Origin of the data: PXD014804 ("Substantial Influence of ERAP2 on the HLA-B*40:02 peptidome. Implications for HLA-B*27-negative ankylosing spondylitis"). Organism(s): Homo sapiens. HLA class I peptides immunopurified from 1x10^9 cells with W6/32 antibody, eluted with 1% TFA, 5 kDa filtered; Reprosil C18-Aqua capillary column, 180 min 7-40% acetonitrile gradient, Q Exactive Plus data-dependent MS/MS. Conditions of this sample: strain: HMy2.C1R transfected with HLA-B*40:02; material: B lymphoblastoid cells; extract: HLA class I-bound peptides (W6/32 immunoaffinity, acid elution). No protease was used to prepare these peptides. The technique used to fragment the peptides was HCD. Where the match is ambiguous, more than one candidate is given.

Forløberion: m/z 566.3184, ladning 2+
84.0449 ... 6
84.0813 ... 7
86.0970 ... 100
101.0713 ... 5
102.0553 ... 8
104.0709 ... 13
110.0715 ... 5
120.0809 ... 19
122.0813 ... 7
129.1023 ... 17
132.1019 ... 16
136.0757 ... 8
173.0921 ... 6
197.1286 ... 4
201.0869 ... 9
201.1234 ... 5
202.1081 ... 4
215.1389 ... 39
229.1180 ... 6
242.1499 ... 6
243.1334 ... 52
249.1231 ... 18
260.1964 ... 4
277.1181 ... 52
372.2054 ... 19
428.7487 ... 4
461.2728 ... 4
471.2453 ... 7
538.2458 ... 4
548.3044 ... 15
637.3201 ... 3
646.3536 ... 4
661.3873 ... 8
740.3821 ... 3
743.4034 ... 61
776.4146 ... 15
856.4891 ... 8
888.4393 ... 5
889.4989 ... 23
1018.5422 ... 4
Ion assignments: 132.1019 is y1, 260.1964 is y2, 461.2728 is y4, 548.3044 is y5, 661.3873 is y6, 776.4146 is y7, 889.4989 is y8, 1018.5422 is y9, 243.1334 is b2, 471.2453 is b4, 740.3821 is b7-H2O, 215.1389 is a2, 201.1234 is int(IS), 229.1180 is int(ID), 84.0449 is imm. E-H2O, 84.0813 is imm. K-NH3, 86.0970 is imm. L/I, 102.0553 is imm. E
Matches:
1. LEIDISSNKL - 99%
Mods: none
Error: +3.5 ppm
Bonds covered: 8 of 9
Source protein: Leucine-rich repeat serine/threonine-protein kinase 1 (LRRK1, Q38SD2)
Residues: 332-341
Protein's organism: Homo sapiens